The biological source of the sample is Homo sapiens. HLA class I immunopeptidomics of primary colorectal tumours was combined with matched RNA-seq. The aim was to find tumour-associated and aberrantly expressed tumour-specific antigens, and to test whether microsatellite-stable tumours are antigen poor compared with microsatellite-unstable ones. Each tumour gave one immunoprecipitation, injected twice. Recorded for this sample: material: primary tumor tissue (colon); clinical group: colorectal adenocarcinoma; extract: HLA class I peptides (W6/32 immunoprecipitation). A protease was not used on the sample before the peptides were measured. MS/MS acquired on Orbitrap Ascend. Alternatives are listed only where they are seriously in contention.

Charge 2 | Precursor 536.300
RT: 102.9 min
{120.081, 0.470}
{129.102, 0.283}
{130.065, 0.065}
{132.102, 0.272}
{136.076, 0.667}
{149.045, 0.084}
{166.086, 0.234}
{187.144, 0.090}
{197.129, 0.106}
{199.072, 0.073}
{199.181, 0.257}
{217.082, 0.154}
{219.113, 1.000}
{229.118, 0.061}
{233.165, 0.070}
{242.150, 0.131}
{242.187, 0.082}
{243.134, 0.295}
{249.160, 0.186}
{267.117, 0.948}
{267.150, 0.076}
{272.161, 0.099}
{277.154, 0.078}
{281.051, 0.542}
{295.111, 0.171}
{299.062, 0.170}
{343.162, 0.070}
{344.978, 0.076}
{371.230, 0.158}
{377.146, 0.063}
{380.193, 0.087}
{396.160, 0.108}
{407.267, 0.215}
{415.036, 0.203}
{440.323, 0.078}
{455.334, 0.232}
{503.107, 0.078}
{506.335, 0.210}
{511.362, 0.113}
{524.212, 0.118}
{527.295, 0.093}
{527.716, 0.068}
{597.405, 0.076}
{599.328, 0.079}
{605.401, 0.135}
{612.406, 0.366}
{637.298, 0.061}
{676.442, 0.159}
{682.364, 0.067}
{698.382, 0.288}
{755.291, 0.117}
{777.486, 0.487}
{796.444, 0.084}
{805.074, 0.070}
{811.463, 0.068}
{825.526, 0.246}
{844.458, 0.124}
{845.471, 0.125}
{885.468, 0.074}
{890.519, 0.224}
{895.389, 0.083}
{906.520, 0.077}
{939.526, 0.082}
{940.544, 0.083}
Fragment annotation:
m/z 166.086: y(1) +F
m/z 407.267: y(3) +KL
m/z 506.335: y(4) +V
m/z 605.401: y(5) +V
m/z 676.442: y(6) +A
m/z 777.486: y(7) +T
m/z 295.111: b(2) +YM
m/z 396.160: b(3) +T
m/z 906.520: b(8)
m/z 890.519: y(8)-H2O
m/z 267.117: a(2)
m/z 527.295: precursor-H2O++
m/z 272.161: internal-TAV
m/z 371.230: internal-TAVV
m/z 440.323: internal-VVKL
m/z 120.081: immonium F
m/z 136.076: immonium Y
Top hit: YMTAVVKLF, 0.99
Mods: none; Molecular formula: C52H82N10O12S; Bond coverage: 6 of 8; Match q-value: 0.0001; Protein's organism: Homo sapiens; Observed mass: 1070.585 Da; Order taken from the database: Y1-M2, K7-L8